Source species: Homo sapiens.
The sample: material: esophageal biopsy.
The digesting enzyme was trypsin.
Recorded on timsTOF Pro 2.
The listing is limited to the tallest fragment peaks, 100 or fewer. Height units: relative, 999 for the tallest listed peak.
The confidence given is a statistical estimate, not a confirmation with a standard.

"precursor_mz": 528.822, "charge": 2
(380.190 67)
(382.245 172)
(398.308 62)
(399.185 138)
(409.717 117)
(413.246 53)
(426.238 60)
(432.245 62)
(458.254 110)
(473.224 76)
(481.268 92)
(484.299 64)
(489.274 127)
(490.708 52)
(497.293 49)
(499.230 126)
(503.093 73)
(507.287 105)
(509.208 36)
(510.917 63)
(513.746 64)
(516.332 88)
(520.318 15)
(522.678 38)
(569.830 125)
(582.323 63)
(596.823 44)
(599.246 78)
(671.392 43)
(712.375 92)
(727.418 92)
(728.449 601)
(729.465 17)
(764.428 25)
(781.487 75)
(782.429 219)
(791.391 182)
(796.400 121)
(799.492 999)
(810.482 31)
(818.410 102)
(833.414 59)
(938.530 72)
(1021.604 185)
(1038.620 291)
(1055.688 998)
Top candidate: EKASLPGVKK
Probability: 60%
Neutral mass: 1055.629 Da
Explained peaks: 799.49 -> y8, 782.43 -> b8, 781.49 -> y8-H2O, 399.19 -> b4-NH3, 764.43 -> b8-H2O, 520.32 -> precursor-NH3^2+, 382.25 -> internal-PGVK